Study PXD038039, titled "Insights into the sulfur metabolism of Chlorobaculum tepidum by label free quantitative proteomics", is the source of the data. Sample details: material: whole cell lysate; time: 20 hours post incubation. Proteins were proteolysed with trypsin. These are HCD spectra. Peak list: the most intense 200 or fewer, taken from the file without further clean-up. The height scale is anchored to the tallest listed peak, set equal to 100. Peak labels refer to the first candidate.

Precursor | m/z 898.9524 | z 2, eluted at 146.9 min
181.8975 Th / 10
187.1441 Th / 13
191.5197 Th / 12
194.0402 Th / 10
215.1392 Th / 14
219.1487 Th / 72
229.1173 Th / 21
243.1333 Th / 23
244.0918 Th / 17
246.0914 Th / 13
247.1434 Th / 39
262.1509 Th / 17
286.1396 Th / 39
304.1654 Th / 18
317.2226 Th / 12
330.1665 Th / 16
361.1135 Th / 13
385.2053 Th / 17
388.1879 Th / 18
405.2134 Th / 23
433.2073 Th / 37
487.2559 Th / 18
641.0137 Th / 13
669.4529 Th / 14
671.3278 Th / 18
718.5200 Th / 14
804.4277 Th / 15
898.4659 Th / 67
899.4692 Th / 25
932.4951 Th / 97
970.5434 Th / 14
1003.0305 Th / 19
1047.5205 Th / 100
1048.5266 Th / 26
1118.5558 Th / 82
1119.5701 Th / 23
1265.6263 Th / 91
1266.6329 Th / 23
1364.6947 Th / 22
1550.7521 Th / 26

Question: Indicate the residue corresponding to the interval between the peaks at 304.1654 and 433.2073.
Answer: Gap 129.0419: glutamate (E), residue mass 129.0426.

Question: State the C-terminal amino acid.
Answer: Residue: arginine (R).

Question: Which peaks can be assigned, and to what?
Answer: 1047.52 = y10 | 932.50 = y9 | 1265.63 = y12 | 1118.56 = y11 | 219.15 = a2 | 247.14 = b2 | 286.14 = VGE internal | 433.21 = b4 | 1550.75 = y15 | 1048.53 = y10 M+1 | 1266.63 = y12 M+1 | 405.21 = a4 | 1364.69 = y13 | 229.12 = EV internal | 304.17 = b3 | 385.21 = VGEV internal | 244.09 = AN[Deamidated]G internal | 262.15 = y2 | 804.43 = y7

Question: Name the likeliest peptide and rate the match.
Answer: FVGEVFAN[Deamidated]GASWAVVSR
Confidence: 99%

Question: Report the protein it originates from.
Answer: UDP-N-acetylmuramoyl-tripeptide--D-alanyl-D-alanine ligase (murF, Q8KGD0), residues 60 to 76.

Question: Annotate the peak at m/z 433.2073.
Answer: The annotation at m/z 433.2073 is b4, which stands for the first 4 residues (FVGE), charge 1+.

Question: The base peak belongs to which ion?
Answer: The peak at m/z 1047.5205 belongs to y10, i.e. the last 10 residues (NGASWAVVSR), charge 1+.

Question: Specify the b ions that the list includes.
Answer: b2, b3 and b4.